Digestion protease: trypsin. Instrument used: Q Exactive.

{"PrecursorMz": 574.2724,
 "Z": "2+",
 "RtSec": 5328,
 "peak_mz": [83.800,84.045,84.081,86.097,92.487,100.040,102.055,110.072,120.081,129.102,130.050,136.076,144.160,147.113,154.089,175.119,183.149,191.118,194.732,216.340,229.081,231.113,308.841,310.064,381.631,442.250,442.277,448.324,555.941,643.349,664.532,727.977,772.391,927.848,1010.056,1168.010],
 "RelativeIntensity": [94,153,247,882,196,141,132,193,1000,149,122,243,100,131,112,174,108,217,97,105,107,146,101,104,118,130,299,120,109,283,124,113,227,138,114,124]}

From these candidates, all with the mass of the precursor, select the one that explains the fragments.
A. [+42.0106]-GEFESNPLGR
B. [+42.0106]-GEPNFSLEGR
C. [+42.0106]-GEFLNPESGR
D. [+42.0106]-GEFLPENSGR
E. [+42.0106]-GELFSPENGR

[+42.0106]-GEFESNPLGR, candidate A. Count of matched b and y ions: 6 for A, 3 for B, 4 for C, 4 for D and 3 for E.

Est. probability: 99%
Annotation: imm(E-H2O) = 84.045, imm(L/I) = 86.097, b1 = 100.040, imm(E) = 102.055, imm(F) = 120.081, y1 = 175.119, b2 = 229.081, y4 = 442.277, y6 = 643.349, y7 = 772.391